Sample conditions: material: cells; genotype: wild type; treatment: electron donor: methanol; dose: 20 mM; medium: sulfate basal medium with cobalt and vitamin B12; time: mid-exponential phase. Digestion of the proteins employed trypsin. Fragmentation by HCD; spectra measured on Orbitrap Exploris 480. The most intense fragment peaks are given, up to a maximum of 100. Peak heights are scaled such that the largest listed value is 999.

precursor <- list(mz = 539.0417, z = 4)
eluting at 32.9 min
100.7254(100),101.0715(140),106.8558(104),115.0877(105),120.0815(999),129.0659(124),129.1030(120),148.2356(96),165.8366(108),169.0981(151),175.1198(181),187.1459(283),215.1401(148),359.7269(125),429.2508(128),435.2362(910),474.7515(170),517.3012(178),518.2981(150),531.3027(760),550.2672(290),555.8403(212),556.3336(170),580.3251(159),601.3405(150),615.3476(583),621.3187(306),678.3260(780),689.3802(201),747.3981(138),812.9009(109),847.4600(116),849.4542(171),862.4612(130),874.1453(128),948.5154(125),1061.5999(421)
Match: VINIHHSFLPAFVGADPYR
Confidence: very likely
Lower-ranked matches: -
PTMs: none | Formula: C102H149N27O25 | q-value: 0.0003 | From protein: Formyltetrahydrofolate deformylase (purU, A0A4P6HQM3) | Measured neutral mass: 2152.138 Da | Residues whose order the peaks leave open: V1-F8, P10-A11, F12-V13, G14-A15, P17-Y18
Fragment matches:
101.0715 → int. GA-28
120.0815 → immonium F
129.0659 → int. GA
169.0981 → int. PA
175.1198 → y1
429.2508 → int. FLPA
435.2362 → y3
531.3027 → b9(2+)
550.2672 → y4
615.3476 → b11(2+)
678.3260 → y6
948.5154 → b8
1061.5999 → b9